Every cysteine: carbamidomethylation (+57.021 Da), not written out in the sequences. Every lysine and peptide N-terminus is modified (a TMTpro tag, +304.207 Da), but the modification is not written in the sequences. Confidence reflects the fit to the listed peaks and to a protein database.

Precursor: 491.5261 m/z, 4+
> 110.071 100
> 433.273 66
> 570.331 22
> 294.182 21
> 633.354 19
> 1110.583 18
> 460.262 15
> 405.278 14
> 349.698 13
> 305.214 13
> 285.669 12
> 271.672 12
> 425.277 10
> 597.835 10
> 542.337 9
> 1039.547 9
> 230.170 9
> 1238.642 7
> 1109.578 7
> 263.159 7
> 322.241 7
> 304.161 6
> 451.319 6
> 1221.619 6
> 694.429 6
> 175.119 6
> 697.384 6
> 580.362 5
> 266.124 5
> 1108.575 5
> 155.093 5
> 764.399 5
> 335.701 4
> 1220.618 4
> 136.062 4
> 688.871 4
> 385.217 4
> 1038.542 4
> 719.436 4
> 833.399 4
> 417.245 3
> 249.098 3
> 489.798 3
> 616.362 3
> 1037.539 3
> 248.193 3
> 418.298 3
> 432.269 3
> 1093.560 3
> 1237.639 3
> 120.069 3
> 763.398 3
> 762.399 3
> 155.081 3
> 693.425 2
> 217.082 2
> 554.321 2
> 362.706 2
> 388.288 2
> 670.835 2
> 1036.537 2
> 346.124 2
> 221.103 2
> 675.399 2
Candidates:
1) QHQASEEIREK, probability 99%
Modifications: only the fixed ones; Chemical formula: C71[13C]14H141N21[15N]4O27; Monoisotopic mass: 1962.0780 Da; Explained intensity: 60%; Protein: Spectrin beta chain, erythrocytic (SPTB, P11277); Neutral mass: 1962.075 Da; Residues whose order the peaks leave open: I8-R9
Ion assignments:
> 110.071 100 immonium H
> 433.273 66 b1
> 570.331 22 b2
> 294.182 21 unassigned
> 633.354 19 y8²⁺
> 1110.583 18 unassigned
> 460.262 15 unassigned
> 405.278 14 a1
> 349.698 13 b3²⁺
> 305.214 13 whole tag
> 285.669 12 b2²⁺
> 271.672 12 unassigned
> 425.277 10 y4²⁺
> 597.835 10 y7²⁺
> 542.337 9 a2
> 1039.547 9 unassigned
> 230.170 9 unassigned
> 1238.642 7 unassigned
> 1109.578 7 unassigned
> 263.159 7 unassigned
> 322.241 7 unassigned
> 304.161 6 unassigned
> 451.319 6 y1
> 1221.619 6 unassigned
> 694.429 6 unassigned
> 175.119 6 unassigned
> 697.384 6 y9²⁺
> 580.362 5 y2
> 266.124 5 internal HQ
> 1108.575 5 unassigned
> 155.093 5 unassigned
> 764.399 5 unassigned
> 335.701 4 unassigned
> 1220.618 4 unassigned
> 136.062 4 unassigned
> 688.871 4 y9-NH3²⁺
> 385.217 4 b4²⁺
> 1038.542 4 unassigned
> 719.436 4 y3-NH3
> 833.399 4 unassigned
> 417.245 3 unassigned
> 249.098 3 unassigned
> 489.798 3 y5²⁺
> 616.362 3 unassigned
> 1037.539 3 unassigned
> 248.193 3 unassigned
> 418.298 3 unassigned
> 432.269 3 unassigned
> 1093.560 3 unassigned
> 1237.639 3 unassigned
> 120.069 3 unassigned
> 763.398 3 unassigned
> 762.399 3 unassigned
> 155.081 3 unassigned
> 693.425 2 unassigned
> 217.082 2 internal SE
> 554.321 2 y6²⁺
> 362.706 2 unassigned
> 388.288 2 unassigned
> 670.835 2 unassigned
> 1036.537 2 unassigned
> 346.124 2 internal SEE
> 221.103 2 unassigned
> 675.399 2 unassigned

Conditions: organism=Homo sapiens. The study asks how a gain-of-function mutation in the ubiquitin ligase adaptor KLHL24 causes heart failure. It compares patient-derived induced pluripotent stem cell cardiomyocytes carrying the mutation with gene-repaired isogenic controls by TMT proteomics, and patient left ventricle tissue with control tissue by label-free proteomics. The proteins had been digested by trypsin. Fragmentation: HCD; instrument: Orbitrap Exploris 480.